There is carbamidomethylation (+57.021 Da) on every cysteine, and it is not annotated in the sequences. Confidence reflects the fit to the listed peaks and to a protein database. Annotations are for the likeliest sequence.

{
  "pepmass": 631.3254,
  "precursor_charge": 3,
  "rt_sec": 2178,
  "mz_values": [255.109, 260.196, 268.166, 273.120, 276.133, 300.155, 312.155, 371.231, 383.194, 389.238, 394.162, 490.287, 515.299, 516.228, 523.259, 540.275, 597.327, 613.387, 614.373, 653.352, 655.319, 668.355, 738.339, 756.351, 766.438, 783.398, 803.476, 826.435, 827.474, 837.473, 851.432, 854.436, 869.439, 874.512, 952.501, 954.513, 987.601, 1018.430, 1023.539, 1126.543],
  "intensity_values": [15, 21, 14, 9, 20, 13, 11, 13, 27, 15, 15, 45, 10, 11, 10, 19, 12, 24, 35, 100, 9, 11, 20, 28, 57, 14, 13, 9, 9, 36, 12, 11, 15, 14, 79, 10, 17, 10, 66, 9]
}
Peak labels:
260.196  y2
389.238  y3
490.287  y4
653.352  y5
766.438  y6
837.473  y7
952.501  y8
1023.539  y9
273.120  b3
540.275  b6
756.351  b8
869.439  b9
1126.543  b12
371.231  y3-H2O
255.109  b3-H2O
523.259  b6-NH3
738.339  b8-H2O
851.432  b9-H2O
268.166  int(PAV)
300.155  int(LAD)
383.194  int(PAVD)
394.162  int(YTE)
597.327  int(PAVDTL)
Candidate sequences:
#1 GTNPAVDTLADALYTEIK (0.65)
#2 GTNPAVDTLADALYTELK (0.35)
Neutral mass: 1890.954 Da

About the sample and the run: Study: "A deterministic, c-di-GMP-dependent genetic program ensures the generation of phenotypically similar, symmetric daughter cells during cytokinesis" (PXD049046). Sample origin: Myxococcus xanthus. Conditions of this sample: material: cells; treatment: biotin 100 µM and cephalexin 35 µg/ml; time: 4 h; medium: 1% CTT liquid medium; extract: streptavidin enrichment of biotinylated proteins, on-bead tryptic digest. Digest: trypsin. Instrument and fragmentation method: Orbitrap Exploris 480, HCD.